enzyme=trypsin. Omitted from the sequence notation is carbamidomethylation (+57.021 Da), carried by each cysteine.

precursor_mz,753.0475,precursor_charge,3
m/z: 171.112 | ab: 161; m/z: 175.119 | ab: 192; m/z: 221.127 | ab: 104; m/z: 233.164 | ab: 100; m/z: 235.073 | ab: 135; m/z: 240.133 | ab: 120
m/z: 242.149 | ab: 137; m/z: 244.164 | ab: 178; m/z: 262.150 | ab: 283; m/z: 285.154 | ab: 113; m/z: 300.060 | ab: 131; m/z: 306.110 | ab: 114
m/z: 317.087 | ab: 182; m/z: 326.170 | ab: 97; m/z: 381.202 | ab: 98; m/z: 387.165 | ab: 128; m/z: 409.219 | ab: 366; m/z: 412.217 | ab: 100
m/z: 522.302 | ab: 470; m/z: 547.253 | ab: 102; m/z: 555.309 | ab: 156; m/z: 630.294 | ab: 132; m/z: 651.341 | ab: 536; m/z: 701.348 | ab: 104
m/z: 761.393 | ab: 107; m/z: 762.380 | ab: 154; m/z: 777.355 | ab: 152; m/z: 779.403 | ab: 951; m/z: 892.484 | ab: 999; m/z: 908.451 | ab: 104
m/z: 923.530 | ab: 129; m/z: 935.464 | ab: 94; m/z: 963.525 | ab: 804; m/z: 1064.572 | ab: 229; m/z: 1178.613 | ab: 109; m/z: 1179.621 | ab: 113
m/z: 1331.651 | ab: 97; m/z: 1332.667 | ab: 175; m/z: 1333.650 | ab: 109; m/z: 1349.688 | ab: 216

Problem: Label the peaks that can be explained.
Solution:
b2: 171.112
y1: 175.119
int SM[Oxidation]: 235.073
b3-H2O: 240.133
int IQ: 242.149
y2: 262.150
int IGN: 285.154
int SM[Oxidation]A: 306.110
y6-H2O++: 381.202
b4-H2O: 387.165
y3: 409.219
b5-CH4SO: 412.217
y4: 522.302
b6: 547.253
b7-H2O: 630.294
y5: 651.341
y6-H2O: 761.393
y6-NH3: 762.380
b8-H2O: 777.355
y6: 779.403
y7: 892.484
b9: 908.451
y8: 963.525
y9: 1064.572
y10: 1178.613
y10 isotope: 1179.621
y12: 1349.688

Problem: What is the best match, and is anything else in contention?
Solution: GLSM[Oxidation]AATFIGNNTAIQELFSR (firm)

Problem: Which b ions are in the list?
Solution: b2, b6 and b9.

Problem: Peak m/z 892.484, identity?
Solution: The peak at m/z 892.484 is the ion y7, which here means the last 7 residues (IQELFSR), charge 1+.

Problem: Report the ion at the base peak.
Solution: mz=892.484; ion=y7; description=the last 7 residues (IQELFSR), charge 1+

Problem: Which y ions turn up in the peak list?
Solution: y1, y2, y3, y4, y5, y6, y7, y8, y9, y10 and y12.